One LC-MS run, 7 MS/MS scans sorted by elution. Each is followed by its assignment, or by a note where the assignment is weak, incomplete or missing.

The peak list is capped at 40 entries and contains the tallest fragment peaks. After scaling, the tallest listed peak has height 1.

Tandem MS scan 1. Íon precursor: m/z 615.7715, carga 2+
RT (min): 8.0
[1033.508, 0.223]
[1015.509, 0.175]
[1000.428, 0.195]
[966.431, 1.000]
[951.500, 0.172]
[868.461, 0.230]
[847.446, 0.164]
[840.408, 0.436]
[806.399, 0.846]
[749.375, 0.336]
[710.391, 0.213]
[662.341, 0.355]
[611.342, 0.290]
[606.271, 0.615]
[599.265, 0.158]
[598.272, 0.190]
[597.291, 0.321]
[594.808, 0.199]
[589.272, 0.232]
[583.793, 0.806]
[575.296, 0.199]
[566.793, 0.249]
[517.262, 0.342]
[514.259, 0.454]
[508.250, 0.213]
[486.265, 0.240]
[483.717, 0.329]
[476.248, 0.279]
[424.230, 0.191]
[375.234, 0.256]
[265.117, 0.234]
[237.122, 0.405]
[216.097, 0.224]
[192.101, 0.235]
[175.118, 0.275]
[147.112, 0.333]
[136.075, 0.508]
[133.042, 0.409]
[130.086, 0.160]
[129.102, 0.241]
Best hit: YTC[+57.0215]GSSVEATR
Confidence in the match: 0.99
Modified residues: carbamidomethylation on C3
Elemental formula: C49H79N15O20S
Monoisotopic mass: 1229.5347 Da
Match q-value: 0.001
Taxon: Homo sapiens
Explained peaks:
[1033.508, 0.223] (unknown)
[1015.509, 0.175] (unknown)
[1000.428, 0.195] (unknown)
[966.431, 1.000] (y9)
[951.500, 0.172] (unknown)
[868.461, 0.230] (unknown)
[847.446, 0.164] (unknown)
[840.408, 0.436] (unknown)
[806.399, 0.846] (y8)
[749.375, 0.336] (y7)
[710.391, 0.213] (unknown)
[662.341, 0.355] (y6)
[611.342, 0.290] (unknown)
[606.271, 0.615] (unknown)
[599.265, 0.158] (unknown)
[598.272, 0.190] (unknown)
[597.291, 0.321] (unknown)
[594.808, 0.199] (unknown)
[589.272, 0.232] (unknown)
[583.793, 0.806] (unknown)
[575.296, 0.199] (unknown)
[566.793, 0.249] (unknown)
[517.262, 0.342] (unknown)
[514.259, 0.454] (unknown)
[508.250, 0.213] (unknown)
[486.265, 0.240] (unknown)
[483.717, 0.329] (y9^2)
[476.248, 0.279] (y4)
[424.230, 0.191] (unknown)
[375.234, 0.256] (unknown)
[265.117, 0.234] (b2)
[237.122, 0.405] (a2)
[216.097, 0.224] (unknown)
[192.101, 0.235] (unknown)
[175.118, 0.275] (y1)
[147.112, 0.333] (unknown)
[136.075, 0.508] (imm. Y)
[133.042, 0.409] (imm. C(cam))
[130.086, 0.160] (unknown)
[129.102, 0.241] (unknown)

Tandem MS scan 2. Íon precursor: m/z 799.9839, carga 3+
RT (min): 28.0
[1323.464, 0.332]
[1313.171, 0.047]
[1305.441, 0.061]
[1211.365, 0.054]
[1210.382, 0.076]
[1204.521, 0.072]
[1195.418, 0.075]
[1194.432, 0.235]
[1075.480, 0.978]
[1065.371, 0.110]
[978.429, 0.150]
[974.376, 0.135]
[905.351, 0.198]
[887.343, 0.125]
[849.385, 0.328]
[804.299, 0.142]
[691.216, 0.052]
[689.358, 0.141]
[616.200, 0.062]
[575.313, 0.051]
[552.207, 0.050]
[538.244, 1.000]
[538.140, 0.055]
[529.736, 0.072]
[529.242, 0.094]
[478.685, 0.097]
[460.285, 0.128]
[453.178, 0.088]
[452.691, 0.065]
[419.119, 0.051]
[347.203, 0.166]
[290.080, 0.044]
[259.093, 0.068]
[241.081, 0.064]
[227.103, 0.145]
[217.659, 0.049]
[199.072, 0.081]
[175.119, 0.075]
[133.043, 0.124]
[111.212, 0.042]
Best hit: IPGTC[+57.0215]C[+57.0215]DTC[+57.0215]EEPEC[+57.0215]NDITAR
Confidence in the match: 0.98
Modified residues: carbamidomethylation on C5, carbamidomethylation on C6, carbamidomethylation on C9 and carbamidomethylation on C14
Elemental formula: C92H148N28O39S4
Monoisotopic mass: 2396.9341 Da
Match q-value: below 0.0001
Taxon: Homo sapiens
Explained peaks:
[1323.464, 0.332] (b11)
[1313.171, 0.047] (unknown)
[1305.441, 0.061] (b11-H2O)
[1211.365, 0.054] (unknown)
[1210.382, 0.076] (unknown)
[1204.521, 0.072] (y10)
[1195.418, 0.075] (unknown)
[1194.432, 0.235] (unknown)
[1075.480, 0.978] (y9)
[1065.371, 0.110] (b9)
[978.429, 0.150] (y8)
[974.376, 0.135] (unknown)
[905.351, 0.198] (b8)
[887.343, 0.125] (b8-H2O)
[849.385, 0.328] (y7)
[804.299, 0.142] (b7)
[691.216, 0.052] (PGTC[+57.0215]C[+57.0215]D internal)
[689.358, 0.141] (y6)
[616.200, 0.062] (PEC[+57.0215]ND internal)
[575.313, 0.051] (y5)
[552.207, 0.050] (unknown)
[538.244, 1.000] (y9^2)
[538.140, 0.055] (unknown)
[529.736, 0.072] (y9-NH3^2)
[529.242, 0.094] (b5)
[478.685, 0.097] (unknown)
[460.285, 0.128] (y4)
[453.178, 0.088] (unknown)
[452.691, 0.065] (unknown)
[419.119, 0.051] (C[+57.0215]EE internal)
[347.203, 0.166] (y3)
[290.080, 0.044] (C[+57.0215]E internal)
[259.093, 0.068] (EE internal)
[241.081, 0.064] (EE-H2O internal)
[227.103, 0.145] (EP internal)
[217.659, 0.049] (unknown)
[199.072, 0.081] (unknown)
[175.119, 0.075] (y1)
[133.043, 0.124] (imm. C(cam))
[111.212, 0.042] (unknown)

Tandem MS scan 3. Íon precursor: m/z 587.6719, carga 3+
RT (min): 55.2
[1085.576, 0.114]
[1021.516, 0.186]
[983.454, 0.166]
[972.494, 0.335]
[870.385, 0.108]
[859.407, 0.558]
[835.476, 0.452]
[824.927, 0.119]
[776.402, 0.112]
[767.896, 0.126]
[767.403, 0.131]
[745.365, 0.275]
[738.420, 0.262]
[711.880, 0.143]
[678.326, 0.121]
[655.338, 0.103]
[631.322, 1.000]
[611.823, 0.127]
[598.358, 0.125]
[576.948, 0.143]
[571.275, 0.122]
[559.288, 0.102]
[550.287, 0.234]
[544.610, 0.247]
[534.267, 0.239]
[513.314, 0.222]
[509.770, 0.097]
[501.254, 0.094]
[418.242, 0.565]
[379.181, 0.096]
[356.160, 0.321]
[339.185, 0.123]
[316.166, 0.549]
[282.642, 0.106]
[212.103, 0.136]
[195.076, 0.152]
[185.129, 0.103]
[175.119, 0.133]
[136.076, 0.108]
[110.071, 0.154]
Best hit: IAVSNIVTQPPQPGAIR
Confidence in the match: 0.90
Modified residues: none
Elemental formula: C78H133N23O23
Monoisotopic mass: 1759.9945 Da
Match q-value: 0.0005
Taxon: Homo sapiens
Explained peaks:
[1085.576, 0.114] (unknown)
[1021.516, 0.186] (unknown)
[983.454, 0.166] (unknown)
[972.494, 0.335] (unknown)
[870.385, 0.108] (unknown)
[859.407, 0.558] (unknown)
[835.476, 0.452] (y8)
[824.927, 0.119] (unknown)
[776.402, 0.112] (unknown)
[767.896, 0.126] (unknown)
[767.403, 0.131] (unknown)
[745.365, 0.275] (unknown)
[738.420, 0.262] (y7)
[711.880, 0.143] (unknown)
[678.326, 0.121] (unknown)
[655.338, 0.103] (unknown)
[631.322, 1.000] (unknown)
[611.823, 0.127] (unknown)
[598.358, 0.125] (b6)
[576.948, 0.143] (unknown)
[571.275, 0.122] (unknown)
[559.288, 0.102] (unknown)
[550.287, 0.234] (unknown)
[544.610, 0.247] (unknown)
[534.267, 0.239] (unknown)
[513.314, 0.222] (y5)
[509.770, 0.097] (unknown)
[501.254, 0.094] (unknown)
[418.242, 0.565] (y8^2)
[379.181, 0.096] (unknown)
[356.160, 0.321] (unknown)
[339.185, 0.123] (unknown)
[316.166, 0.549] (unknown)
[282.642, 0.106] (unknown)
[212.103, 0.136] (unknown)
[195.076, 0.152] (unknown)
[185.129, 0.103] (b2)
[175.119, 0.133] (y1)
[136.076, 0.108] (unknown)
[110.071, 0.154] (unknown)
Apparently also in the isolation window: NPEISHLLNNPDIMR, 3+, precursor 588.30. Ions: b2 at 212.10, y4 at 534.27, y5 at 631.32, y6 at 745.37, y7 at 859.41, y8 at 972.49, y9 at 1085.58

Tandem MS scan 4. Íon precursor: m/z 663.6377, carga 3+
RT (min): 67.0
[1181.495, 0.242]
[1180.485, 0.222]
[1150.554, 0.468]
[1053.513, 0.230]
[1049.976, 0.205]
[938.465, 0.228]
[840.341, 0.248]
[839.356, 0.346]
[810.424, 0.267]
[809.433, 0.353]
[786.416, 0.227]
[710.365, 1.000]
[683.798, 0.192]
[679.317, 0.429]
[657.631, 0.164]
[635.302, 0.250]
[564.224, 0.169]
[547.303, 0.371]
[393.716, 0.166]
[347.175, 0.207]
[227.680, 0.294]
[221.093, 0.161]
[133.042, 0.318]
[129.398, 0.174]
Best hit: LPC[+57.0215]PPNC[+57.0215]PDEVYQLMR
Confidence in the match: 0.90
Modified residues: carbamidomethylation on C3 and carbamidomethylation on C7
Elemental formula: C85H133N23O26S3
Monoisotopic mass: 1987.8954 Da
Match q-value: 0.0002
Taxon: Homo sapiens
Explained peaks:
[1181.495, 0.242] (b10 M+1)
[1180.485, 0.222] (b10)
[1150.554, 0.468] (y9)
[1053.513, 0.230] (y8)
[1049.976, 0.205] (unknown)
[938.465, 0.228] (y7)
[840.341, 0.248] (unknown)
[839.356, 0.346] (b7)
[810.424, 0.267] (unknown)
[809.433, 0.353] (y6)
[786.416, 0.227] (unknown)
[710.365, 1.000] (y5)
[683.798, 0.192] (unknown)
[679.317, 0.429] (b6)
[657.631, 0.164] (prec-H2O^3)
[635.302, 0.250] (unknown)
[564.224, 0.169] (unknown)
[547.303, 0.371] (y4)
[393.716, 0.166] (unknown)
[347.175, 0.207] (y5-NH3^2)
[227.680, 0.294] (unknown)
[221.093, 0.161] (unknown)
[133.042, 0.318] (imm. C(cam))
[129.398, 0.174] (unknown)

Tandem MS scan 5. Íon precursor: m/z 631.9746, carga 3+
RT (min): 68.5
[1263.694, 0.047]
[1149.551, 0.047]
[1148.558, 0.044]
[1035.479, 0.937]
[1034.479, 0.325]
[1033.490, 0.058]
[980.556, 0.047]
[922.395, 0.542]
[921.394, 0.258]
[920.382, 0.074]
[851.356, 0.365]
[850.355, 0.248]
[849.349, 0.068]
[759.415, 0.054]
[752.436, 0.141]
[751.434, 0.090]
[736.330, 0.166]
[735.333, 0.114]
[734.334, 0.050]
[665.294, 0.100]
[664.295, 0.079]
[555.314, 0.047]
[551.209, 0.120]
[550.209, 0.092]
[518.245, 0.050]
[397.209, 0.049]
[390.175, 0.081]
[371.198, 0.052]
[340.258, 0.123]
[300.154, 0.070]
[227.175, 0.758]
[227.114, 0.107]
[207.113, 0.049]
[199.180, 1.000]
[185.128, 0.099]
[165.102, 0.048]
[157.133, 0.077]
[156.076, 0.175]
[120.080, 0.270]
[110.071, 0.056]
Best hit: FC[+57.0215]ADHPFLFFIQHSK
Confidence in the match: 0.60
Explained peaks:
[1263.694, 0.047] (y10)
[1149.551, 0.047] (unknown)
[1148.558, 0.044] (unknown)
[1035.479, 0.937] (unknown)
[1034.479, 0.325] (unknown)
[1033.490, 0.058] (unknown)
[980.556, 0.047] (unknown)
[922.395, 0.542] (unknown)
[921.394, 0.258] (unknown)
[920.382, 0.074] (unknown)
[851.356, 0.365] (unknown)
[850.355, 0.248] (unknown)
[849.349, 0.068] (unknown)
[759.415, 0.054] (y6)
[752.436, 0.141] (unknown)
[751.434, 0.090] (unknown)
[736.330, 0.166] (unknown)
[735.333, 0.114] (unknown)
[734.334, 0.050] (unknown)
[665.294, 0.100] (unknown)
[664.295, 0.079] (unknown)
[555.314, 0.047] (unknown)
[551.209, 0.120] (unknown)
[550.209, 0.092] (unknown)
[518.245, 0.050] (unknown)
[397.209, 0.049] (unknown)
[390.175, 0.081] (unknown)
[371.198, 0.052] (y3)
[340.258, 0.123] (unknown)
[300.154, 0.070] (unknown)
[227.175, 0.758] (unknown)
[227.114, 0.107] (unknown)
[207.113, 0.049] (unknown)
[199.180, 1.000] (unknown)
[185.128, 0.099] (unknown)
[165.102, 0.048] (unknown)
[157.133, 0.077] (unknown)
[156.076, 0.175] (unknown)
[120.080, 0.270] (imm. F)
[110.071, 0.056] (imm. H)

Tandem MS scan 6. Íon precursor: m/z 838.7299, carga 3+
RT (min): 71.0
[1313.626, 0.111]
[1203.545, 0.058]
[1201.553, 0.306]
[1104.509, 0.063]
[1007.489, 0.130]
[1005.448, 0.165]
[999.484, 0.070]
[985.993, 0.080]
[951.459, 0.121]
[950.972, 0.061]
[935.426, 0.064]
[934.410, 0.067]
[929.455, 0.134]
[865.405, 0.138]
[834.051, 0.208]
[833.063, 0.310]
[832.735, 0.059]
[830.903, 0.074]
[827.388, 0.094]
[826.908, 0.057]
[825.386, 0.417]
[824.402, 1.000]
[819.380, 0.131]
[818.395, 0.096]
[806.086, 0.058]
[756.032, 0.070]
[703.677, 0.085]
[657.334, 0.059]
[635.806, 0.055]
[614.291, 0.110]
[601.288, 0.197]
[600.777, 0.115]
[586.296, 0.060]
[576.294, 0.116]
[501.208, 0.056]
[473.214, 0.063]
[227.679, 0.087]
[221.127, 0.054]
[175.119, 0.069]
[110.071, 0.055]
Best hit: EQSRRDDLEALGHMFMYFLR
Confidence in the match: 0.80
Explained peaks:
[1313.626, 0.111] (b11)
[1203.545, 0.058] (unknown)
[1201.553, 0.306] (y9)
[1104.509, 0.063] (unknown)
[1007.489, 0.130] (y7)
[1005.448, 0.165] (unknown)
[999.484, 0.070] (unknown)
[985.993, 0.080] (unknown)
[951.459, 0.121] (unknown)
[950.972, 0.061] (unknown)
[935.426, 0.064] (unknown)
[934.410, 0.067] (unknown)
[929.455, 0.134] (y15^2)
[865.405, 0.138] (unknown)
[834.051, 0.208] (unknown)
[833.063, 0.310] (prec-NH3^3)
[832.735, 0.059] (prec-H2O^3)
[830.903, 0.074] (unknown)
[827.388, 0.094] (unknown)
[826.908, 0.057] (unknown)
[825.386, 0.417] (unknown)
[824.402, 1.000] (unknown)
[819.380, 0.131] (unknown)
[818.395, 0.096] (unknown)
[806.086, 0.058] (unknown)
[756.032, 0.070] (unknown)
[703.677, 0.085] (unknown)
[657.334, 0.059] (b5)
[635.806, 0.055] (unknown)
[614.291, 0.110] (unknown)
[601.288, 0.197] (y9^2)
[600.777, 0.115] (b10^2)
[586.296, 0.060] (unknown)
[576.294, 0.116] (unknown)
[501.208, 0.056] (unknown)
[473.214, 0.063] (unknown)
[227.679, 0.087] (unknown)
[221.127, 0.054] (unknown)
[175.119, 0.069] (y1)
[110.071, 0.055] (imm. H)

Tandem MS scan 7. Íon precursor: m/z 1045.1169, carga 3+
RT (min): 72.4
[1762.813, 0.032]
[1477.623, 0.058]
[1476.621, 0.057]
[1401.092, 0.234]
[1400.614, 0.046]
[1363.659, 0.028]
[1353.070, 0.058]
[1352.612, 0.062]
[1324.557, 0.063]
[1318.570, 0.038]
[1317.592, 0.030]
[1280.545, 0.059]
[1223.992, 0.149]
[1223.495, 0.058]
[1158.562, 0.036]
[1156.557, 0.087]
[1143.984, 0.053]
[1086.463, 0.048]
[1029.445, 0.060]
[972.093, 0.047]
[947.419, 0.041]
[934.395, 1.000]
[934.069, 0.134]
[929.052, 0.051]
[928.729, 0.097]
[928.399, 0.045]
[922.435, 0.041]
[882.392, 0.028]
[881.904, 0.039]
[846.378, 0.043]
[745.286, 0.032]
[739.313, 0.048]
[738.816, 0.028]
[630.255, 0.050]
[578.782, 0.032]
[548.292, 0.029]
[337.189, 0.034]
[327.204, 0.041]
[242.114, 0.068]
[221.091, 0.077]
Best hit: YGIPGSIC[+57.0215]DDYMATLC[+57.0215]C[+57.0215]PHC[+57.0215]TLC[+57.0215]QIK
Confidence in the match: 0.90
Modified residues: carbamidomethylation on C8, carbamidomethylation on C16, carbamidomethylation on C17, carbamidomethylation on C20 and carbamidomethylation on C23
Elemental formula: C131H205N35O42S6
Monoisotopic mass: 3132.3306 Da
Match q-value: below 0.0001
Taxon: Homo sapiens
Explained peaks:
[1762.813, 0.032] (unknown)
[1477.623, 0.058] (y11 M+1)
[1476.621, 0.057] (y11)
[1401.092, 0.234] (unknown)
[1400.614, 0.046] (y23^2)
[1363.659, 0.028] (unknown)
[1353.070, 0.058] (unknown)
[1352.612, 0.062] (unknown)
[1324.557, 0.063] (unknown)
[1318.570, 0.038] (unknown)
[1317.592, 0.030] (unknown)
[1280.545, 0.059] (unknown)
[1223.992, 0.149] (y19^2 M+1)
[1223.495, 0.058] (y19^2)
[1158.562, 0.036] (unknown)
[1156.557, 0.087] (y9)
[1143.984, 0.053] (unknown)
[1086.463, 0.048] (unknown)
[1029.445, 0.060] (unknown)
[972.093, 0.047] (unknown)
[947.419, 0.041] (unknown)
[934.395, 1.000] (unknown)
[934.069, 0.134] (unknown)
[929.052, 0.051] (unknown)
[928.729, 0.097] (unknown)
[928.399, 0.045] (unknown)
[922.435, 0.041] (y7)
[882.392, 0.028] (unknown)
[881.904, 0.039] (unknown)
[846.378, 0.043] (unknown)
[745.286, 0.032] (unknown)
[739.313, 0.048] (y11^2 M+1)
[738.816, 0.028] (y11^2)
[630.255, 0.050] (unknown)
[578.782, 0.032] (y9^2)
[548.292, 0.029] (y4)
[337.189, 0.034] (unknown)
[327.204, 0.041] (unknown)
[242.114, 0.068] (unknown)
[221.091, 0.077] (b2)

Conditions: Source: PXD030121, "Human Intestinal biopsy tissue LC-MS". Taxon: Homo sapiens. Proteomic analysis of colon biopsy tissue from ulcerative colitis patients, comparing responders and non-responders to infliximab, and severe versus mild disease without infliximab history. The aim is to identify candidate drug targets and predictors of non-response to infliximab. Sample conditions: material: colon biopsy tissue; clinical group: severe ulcerative colitis; treatment: none (no infliximab history). Digest: trypsin. Acquired on Orbitrap Exploris 480 with HCD.